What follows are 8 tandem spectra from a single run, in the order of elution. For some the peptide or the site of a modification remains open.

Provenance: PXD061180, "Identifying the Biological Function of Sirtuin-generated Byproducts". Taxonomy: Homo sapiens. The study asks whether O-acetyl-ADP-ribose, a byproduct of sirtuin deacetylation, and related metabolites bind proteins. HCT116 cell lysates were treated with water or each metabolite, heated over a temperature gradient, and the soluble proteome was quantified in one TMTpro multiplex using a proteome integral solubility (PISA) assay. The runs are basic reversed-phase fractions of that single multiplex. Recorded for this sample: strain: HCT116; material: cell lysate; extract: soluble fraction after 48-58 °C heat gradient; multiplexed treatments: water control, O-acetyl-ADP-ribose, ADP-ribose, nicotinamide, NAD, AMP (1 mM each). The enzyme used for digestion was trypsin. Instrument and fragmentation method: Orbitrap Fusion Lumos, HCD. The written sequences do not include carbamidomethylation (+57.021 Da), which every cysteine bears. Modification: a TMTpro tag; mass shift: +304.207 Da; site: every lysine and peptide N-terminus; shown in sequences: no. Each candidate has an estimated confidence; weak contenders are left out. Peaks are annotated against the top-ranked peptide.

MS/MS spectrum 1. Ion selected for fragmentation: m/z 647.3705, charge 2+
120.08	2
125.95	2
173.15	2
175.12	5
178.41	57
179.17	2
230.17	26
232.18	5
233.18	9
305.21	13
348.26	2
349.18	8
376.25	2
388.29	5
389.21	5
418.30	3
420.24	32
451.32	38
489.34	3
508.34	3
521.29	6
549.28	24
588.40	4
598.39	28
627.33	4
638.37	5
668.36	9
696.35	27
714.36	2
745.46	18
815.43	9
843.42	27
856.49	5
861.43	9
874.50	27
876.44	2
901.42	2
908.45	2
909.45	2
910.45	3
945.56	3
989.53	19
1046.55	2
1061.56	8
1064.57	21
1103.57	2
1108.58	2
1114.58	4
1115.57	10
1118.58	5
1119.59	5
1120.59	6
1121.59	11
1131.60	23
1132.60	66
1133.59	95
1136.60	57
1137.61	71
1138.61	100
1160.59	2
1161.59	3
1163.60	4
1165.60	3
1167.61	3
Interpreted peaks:
| m/z | ion |
|---|---|
| 175.12 | y1 +R |
| 349.18 | y3 +SS |
| 876.44 | y8 |
| 418.30 | b1 +L |
| 489.34 | b2 +A |
| 588.40 | b3 +V |
| 945.56 | b6 +LED |
| 638.37 | precursor-H2O(2+) |
| 305.21 | tag ion |
Shortlist:
1. LAVLEDSSR: long shot

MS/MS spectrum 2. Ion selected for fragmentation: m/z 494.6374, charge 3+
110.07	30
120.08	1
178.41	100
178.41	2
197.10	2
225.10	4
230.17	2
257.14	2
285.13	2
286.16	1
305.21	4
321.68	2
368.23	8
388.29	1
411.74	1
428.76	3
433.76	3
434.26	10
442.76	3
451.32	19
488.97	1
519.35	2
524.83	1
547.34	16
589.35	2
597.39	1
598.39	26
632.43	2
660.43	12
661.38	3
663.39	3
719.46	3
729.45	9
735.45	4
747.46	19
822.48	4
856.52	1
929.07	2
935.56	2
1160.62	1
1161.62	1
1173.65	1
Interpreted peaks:
| m/z | ion |
|---|---|
| 451.32 | y1 +K |
| 598.39 | y2 +F |
| 735.45 | y3 +H |
| 368.23 | y3(2+) |
| 822.48 | y4 +S |
| 411.74 | y4(2+) |
| 935.56 | y5 +L |
| 524.83 | y6(2+) +L |
| 434.26 | b1 +E |
| 547.34 | b2 +L |
| 660.43 | b3 +L |
| 747.46 | b4 +S |
| 442.76 | b5(2+) +H |
| 729.45 | b4-H2O |
| 433.76 | b5-H2O(2+) |
| 519.35 | a2 |
| 632.43 | a3 |
| 719.46 | a4 |
| 197.10 | int(SH-CO) |
| 225.10 | int(SH) |
| 257.14 | int(HF-CO) |
| 285.13 | int(HF) |
| 110.07 | immonium H |
| 120.08 | immonium F |
| 305.21 | tag ion |
Shortlist:
1. ELLSHFK: near certain
Monoisotopic mass: 1480.8899 Da
Protein match: Ethanolamine-phosphate cytidylyltransferase (PCYT2, Q99447)

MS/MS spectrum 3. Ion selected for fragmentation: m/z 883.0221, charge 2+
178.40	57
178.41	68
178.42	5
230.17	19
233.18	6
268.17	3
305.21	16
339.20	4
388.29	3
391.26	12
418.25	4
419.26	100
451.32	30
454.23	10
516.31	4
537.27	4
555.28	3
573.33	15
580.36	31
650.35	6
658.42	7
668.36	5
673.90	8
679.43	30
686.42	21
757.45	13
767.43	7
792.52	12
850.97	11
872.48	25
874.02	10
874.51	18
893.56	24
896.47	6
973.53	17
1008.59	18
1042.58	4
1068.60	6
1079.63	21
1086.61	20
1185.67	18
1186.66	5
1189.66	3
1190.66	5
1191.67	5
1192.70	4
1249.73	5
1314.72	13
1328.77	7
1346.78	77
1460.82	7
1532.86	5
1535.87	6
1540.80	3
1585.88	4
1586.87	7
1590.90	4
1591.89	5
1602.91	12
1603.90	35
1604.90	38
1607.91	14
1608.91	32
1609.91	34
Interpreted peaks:
| m/z | ion |
|---|---|
| 451.32 | y1 +K |
| 580.36 | y2 +E |
| 679.43 | y3 +V |
| 792.52 | y4 +I |
| 893.56 | y5 +T |
| 1008.59 | y6 +D |
| 1079.63 | y7 +A |
| 1192.70 | y8 +L |
| 1249.73 | y9 +G |
| 1346.78 | y10 +P |
| 673.90 | y10(2+) |
| 419.26 | b1 +N |
| 516.31 | b2 +P |
| 573.33 | b3 +G |
| 686.42 | b4 +L |
| 757.45 | b5 +A |
| 872.48 | b6 +D |
| 973.53 | b7 +T |
| 1086.61 | b8 +I |
| 1185.67 | b9 +V |
| 1314.72 | b10 +E |
| 1328.77 | y10-H2O |
| 1068.60 | b8-H2O |
| 391.26 | a1 |
| 658.42 | a4 |
| 874.02 | precursor-H2O(2+) |
| 874.51 | precursor-NH3(2+) |
| 268.17 | int(PGL) |
| 339.20 | int(PGLA) |
| 454.23 | int(PGLAD) |
| 555.28 | int(PGLADT) |
| 305.21 | tag ion |
Shortlist:
1. NPGLADTIVEK: near certain
Monoisotopic mass: 1764.0278 Da
Protein match: Glycogen phosphorylase, brain form (PYGB, P11216)

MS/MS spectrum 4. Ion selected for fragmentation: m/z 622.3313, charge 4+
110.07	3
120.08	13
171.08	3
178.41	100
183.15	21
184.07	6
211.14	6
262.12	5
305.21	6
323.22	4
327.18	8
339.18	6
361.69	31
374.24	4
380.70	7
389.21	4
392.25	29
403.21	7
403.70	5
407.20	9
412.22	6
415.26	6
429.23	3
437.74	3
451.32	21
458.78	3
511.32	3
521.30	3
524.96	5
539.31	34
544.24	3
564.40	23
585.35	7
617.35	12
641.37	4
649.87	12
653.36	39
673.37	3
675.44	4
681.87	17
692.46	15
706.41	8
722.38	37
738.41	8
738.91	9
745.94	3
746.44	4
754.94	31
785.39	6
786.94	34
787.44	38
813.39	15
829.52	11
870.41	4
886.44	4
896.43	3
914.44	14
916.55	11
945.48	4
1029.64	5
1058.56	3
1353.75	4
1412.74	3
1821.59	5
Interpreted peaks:
| m/z | ion |
|---|---|
| 451.32 | y1 +K |
| 564.40 | y2 +L |
| 692.46 | y3 +Q |
| 829.52 | y4 +H |
| 415.26 | y4(2+) |
| 916.55 | y5 +S |
| 458.78 | y5(2+) |
| 1029.64 | y6 +L |
| 617.35 | y8(2+) +GM[Oxidation] |
| 681.87 | y9(2+) +E |
| 738.41 | y10(2+) +I |
| 786.94 | y11(2+) +P |
| 524.96 | y11(3+) |
| 392.25 | b1 +S |
| 539.31 | b2 +F |
| 653.36 | b3 +N |
| 813.39 | b4 +C |
| 914.44 | b5 +T |
| 675.44 | y3-NH3 |
| 585.35 | y8-CH4SO(2+) |
| 649.87 | y9-CH4SO(2+) |
| 706.41 | y10-CH4SO(2+) |
| 754.94 | y11-CH4SO(2+) |
| 521.30 | b2-H2O |
| 896.43 | b5-H2O |
| 511.32 | a2 |
| 785.39 | a4 |
| 886.44 | a5 |
| 183.15 | int(PI-CO) |
| 211.14 | int(PI) |
| 262.12 | int(FN) |
| 544.24 | int(PIEGM[Oxidation]) |
| 110.07 | immonium H |
| 120.08 | immonium F |
| 305.21 | tag ion |
| 738.91 | y10(2+) 13C |
| 787.44 | y11(2+) 13C |
Shortlist:
1. SFNCTPIEGM[Oxidation]LSHQLK: near certain
Monoisotopic mass: 2485.2954 Da
Protein match: Proliferation-associated protein 2G4 (PA2G4, Q9UQ80)

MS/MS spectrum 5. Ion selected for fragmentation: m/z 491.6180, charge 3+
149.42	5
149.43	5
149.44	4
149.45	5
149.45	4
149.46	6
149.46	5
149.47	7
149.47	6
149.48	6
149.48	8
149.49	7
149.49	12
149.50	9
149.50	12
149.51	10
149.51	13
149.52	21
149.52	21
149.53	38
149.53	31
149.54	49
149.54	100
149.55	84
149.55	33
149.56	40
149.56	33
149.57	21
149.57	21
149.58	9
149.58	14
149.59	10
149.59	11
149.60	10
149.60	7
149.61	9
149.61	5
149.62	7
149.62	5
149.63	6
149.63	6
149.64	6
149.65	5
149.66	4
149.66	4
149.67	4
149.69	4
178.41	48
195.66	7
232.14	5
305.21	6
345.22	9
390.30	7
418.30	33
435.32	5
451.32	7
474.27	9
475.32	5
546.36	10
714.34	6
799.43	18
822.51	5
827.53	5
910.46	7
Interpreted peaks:
| m/z | ion |
|---|---|
| 232.14 | y2 +GR |
| 345.22 | y3 +I |
| 474.27 | y4 +E |
| 799.43 | y7 +LT[Dehydrated]E |
| 418.30 | b1 +I |
| 546.36 | b2 +Q |
| 910.46 | y8-NH3 |
| 390.30 | a1 |
| 305.21 | tag ion |
Shortlist:
1. IQQLT[Dehydrated]EEIGR: long shot
2. IQQLTE[Dehydrated]EIGR: long shot
Same sequence; the site is what is uncertain.

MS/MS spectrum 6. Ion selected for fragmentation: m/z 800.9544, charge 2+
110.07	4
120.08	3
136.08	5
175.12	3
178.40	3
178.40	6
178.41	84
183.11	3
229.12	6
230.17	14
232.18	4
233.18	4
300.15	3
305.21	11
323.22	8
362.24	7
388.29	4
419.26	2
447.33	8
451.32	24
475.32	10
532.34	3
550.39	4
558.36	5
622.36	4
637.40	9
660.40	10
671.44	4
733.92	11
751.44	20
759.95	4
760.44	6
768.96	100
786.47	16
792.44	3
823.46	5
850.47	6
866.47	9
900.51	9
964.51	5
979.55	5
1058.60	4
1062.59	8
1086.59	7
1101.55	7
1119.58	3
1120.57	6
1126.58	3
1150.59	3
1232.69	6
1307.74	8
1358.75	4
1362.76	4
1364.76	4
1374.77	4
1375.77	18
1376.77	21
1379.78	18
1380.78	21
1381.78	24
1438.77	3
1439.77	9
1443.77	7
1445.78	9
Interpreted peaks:
| m/z | ion |
|---|---|
| 451.32 | y1 +K |
| 637.40 | y2 +W |
| 751.44 | y3 +N |
| 866.47 | y4 +D |
| 979.55 | y5 +L |
| 1126.58 | y6 +M[Oxidation] |
| 362.24 | b1 +G |
| 475.32 | b2 +L |
| 622.36 | b3 +M[Oxidation] |
| 850.47 | b5 +LD |
| 964.51 | b6 +N |
| 1150.59 | b7 +W |
| 1062.59 | y6-CH4SO |
| 558.36 | b3-CH4SO |
| 671.44 | b4-CH4SO |
| 786.47 | b5-CH4SO |
| 900.51 | b6-CH4SO |
| 1086.59 | b7-CH4SO |
| 447.33 | a2 |
| 768.96 | precursor-CH4SO(2+) |
| 792.44 | precursor-NH3(2+) |
| 305.21 | tag ion |
Shortlist:
1. GLM[Oxidation]LDNWK: near certain
Monoisotopic mass: 1599.8940 Da

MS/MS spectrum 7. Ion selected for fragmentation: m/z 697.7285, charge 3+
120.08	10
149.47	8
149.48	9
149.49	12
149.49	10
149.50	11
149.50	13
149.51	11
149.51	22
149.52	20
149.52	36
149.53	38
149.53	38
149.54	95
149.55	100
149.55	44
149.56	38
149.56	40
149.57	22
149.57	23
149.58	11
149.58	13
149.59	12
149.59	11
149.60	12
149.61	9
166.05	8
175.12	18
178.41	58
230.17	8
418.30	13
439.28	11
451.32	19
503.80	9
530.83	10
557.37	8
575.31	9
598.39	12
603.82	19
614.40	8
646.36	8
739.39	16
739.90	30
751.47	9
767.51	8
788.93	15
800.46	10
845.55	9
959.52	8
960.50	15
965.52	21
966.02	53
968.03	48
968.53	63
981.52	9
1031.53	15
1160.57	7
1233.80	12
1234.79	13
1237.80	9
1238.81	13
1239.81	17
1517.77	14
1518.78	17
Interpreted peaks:
| m/z | ion |
|---|---|
| 175.12 | y1 +R |
| 614.40 | y5 |
| 800.46 | y7 +GE |
| 960.50 | y8 +C |
| 1031.53 | y9 +A |
| 1160.57 | y10 +E |
| 1517.77 | y13 +PLF |
| 418.30 | b1 +L |
| 530.83 | b6(2+) |
| 646.36 | b8(2+) +AC |
| 739.39 | b10(2+) +GE |
| 788.93 | b11(2+) +V |
| 557.37 | b2-NH3 |
| 767.51 | b4-NH3 |
| 120.08 | immonium F |
| 1518.78 | y13 13C |
Shortlist:
1. LRPLFEACGEVVQIR: very likely
Monoisotopic mass: 2090.1631 Da
Protein match: Spliceosome associated factor 3, U4/U6 recycling protein (SART3, Q15020)

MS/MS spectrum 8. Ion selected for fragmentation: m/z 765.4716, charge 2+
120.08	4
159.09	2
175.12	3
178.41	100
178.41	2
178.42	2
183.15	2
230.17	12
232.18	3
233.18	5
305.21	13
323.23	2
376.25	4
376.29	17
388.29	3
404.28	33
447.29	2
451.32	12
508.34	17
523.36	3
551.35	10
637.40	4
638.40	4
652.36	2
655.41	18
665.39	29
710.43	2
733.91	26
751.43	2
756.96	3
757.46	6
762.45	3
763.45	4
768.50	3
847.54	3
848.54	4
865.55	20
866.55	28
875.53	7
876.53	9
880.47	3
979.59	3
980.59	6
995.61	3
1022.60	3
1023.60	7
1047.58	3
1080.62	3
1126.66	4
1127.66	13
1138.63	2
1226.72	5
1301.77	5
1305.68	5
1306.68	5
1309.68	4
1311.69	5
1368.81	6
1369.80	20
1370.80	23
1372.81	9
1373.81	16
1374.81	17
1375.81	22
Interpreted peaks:
| m/z | ion |
|---|---|
| 451.32 | y1 +K |
| 508.34 | y2 +G |
| 655.41 | y3 +F |
| 768.50 | y4 +I |
| 865.55 | y5 +P |
| 979.59 | y6 +N |
| 1126.66 | y7 +F |
| 404.28 | b1 +V |
| 551.35 | b2 +F |
| 665.39 | b3 +N |
| 762.45 | b4 +P |
| 875.53 | b5 +I |
| 1022.60 | b6 +F |
| 376.29 | a1 |
| 523.36 | a2 |
| 637.40 | a3 |
| 847.54 | a5 |
| 756.96 | precursor-NH3(2+) |
| 120.08 | immonium F |
| 305.21 | tag ion |
Shortlist:
1. VFNPIFGK: near certain
Monoisotopic mass: 1528.9263 Da
Protein match: ER membrane protein complex subunit 1 (EMC1, Q8N766)